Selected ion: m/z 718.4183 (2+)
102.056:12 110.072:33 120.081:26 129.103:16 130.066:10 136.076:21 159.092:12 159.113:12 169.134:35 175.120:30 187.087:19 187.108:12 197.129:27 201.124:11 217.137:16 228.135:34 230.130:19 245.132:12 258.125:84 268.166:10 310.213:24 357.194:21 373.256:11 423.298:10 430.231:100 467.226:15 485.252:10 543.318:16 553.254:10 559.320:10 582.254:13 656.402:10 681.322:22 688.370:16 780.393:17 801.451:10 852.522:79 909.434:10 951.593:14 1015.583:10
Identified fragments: 430.231 -> y4 | 543.318 -> y5 | 656.402 -> y6 | 852.522 -> y8 | 951.593 -> y9 | 258.125 -> b2 | 357.194 -> b3 | 485.252 -> b4 | 129.103 -> y1-H2O | 230.130 -> a2 | 169.134 -> int. VP-CO | 197.129 -> int. VP | 228.135 -> int. VQ | 268.166 -> int. LPG | 310.213 -> int. PVL | 423.298 -> int. PVLL | 102.056 -> imm E | 159.092 -> imm W
Likeliest peptide: AWVQVPVLLPGEK [near certain]
Modified residues: none
Molecular formula: C69H110N16O17
Theoretical neutral mass: 1434.8235 Da
Share of listed intensity explained: 61%
Bond coverage: 7 of 12
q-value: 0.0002
Protein match: Microcystin degradation protein MlrC (SRIMR7_05490, A0ABY3YVY6)
Order not shown by the fragments: A1-W2, P6-V7, P10-K13

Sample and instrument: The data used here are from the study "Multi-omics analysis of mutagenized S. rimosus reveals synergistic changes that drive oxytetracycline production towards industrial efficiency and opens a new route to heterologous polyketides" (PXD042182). Sample source (organism): Streptomyces rimosus subsp. rimosus. The sample: material: cells. Proteins were digested with trypsin. Tandem mass spectra were obtained on Q Exactive HF. Multiply charged fragments may be listed at their singly charged m/z, since the data were charge-deconvoluted.